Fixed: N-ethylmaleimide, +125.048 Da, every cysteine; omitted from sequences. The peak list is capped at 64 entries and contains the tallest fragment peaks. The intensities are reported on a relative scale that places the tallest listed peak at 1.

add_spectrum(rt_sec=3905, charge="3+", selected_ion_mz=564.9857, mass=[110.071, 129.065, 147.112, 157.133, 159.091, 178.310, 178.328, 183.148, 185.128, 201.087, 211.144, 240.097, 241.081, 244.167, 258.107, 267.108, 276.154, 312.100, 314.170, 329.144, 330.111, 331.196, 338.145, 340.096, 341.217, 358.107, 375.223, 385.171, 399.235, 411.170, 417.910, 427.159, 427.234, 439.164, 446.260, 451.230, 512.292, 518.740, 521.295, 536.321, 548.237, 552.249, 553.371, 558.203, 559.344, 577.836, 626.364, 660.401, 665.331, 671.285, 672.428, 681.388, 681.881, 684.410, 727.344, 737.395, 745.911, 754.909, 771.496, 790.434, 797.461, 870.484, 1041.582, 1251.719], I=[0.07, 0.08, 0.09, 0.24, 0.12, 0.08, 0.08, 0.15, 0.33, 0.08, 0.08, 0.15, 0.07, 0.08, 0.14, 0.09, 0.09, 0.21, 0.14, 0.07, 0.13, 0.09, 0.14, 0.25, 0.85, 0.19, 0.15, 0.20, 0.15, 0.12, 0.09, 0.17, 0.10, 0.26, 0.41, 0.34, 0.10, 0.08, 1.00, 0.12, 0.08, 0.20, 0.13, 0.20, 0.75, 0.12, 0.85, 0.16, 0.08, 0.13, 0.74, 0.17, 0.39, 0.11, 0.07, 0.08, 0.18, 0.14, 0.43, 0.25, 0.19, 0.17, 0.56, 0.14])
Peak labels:
y6+	660.40
y7+ +H	797.46
y7++	399.24
y9+ +PF	1041.58
y9++	521.30
y10++ +L	577.84
y11+ +P	1251.72
y11++	626.36
y13++ +EQ	754.91
y14++ +A	790.43
b2+ +LA	185.13
b3+ +E	314.17
y9-H2O++	512.29
y12-H2O++	681.39
y12-NH3++	681.88
y13-H2O++	745.91
a2+	157.13
AEQ internal	329.14
imm. H	110.07
Top candidate: LAEQPLPFHSTLLAR (almost certain)
Modifications: none
Formula: C78H125N21O21
Monoisotopic mass: 1691.9359 Da
Intensity explained: 38%
Bond coverage: 8 of 14
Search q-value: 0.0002
Precursor neutral mass: 1691.935 Da
Residues whose order the peaks leave open: P7-F8, S10-R15
Further peaks fit a co-eluting peptide: ECVILAVEK (2+), giving y1+ 147.11, y2+ 276.15, b2+ 358.11, y3+ 375.22, y4+ 446.26, y5+ 559.34, y6+ 672.43, y7+ 771.50

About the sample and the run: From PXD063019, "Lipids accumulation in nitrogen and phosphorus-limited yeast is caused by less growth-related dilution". The study's record names Yarrowia lipolytica and Rhodotorula toruloides. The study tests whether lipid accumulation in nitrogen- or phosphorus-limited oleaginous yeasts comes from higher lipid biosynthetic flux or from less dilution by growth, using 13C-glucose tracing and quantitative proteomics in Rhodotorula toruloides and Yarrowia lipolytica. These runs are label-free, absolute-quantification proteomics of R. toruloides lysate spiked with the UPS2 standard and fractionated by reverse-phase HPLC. Sample details: strain: IFO0880; material: cells; method: label-free data-dependent acquisition, Orbitrap Fusion Lumos. The sample was digested using trypsin. Fragmentation was carried out by HCD.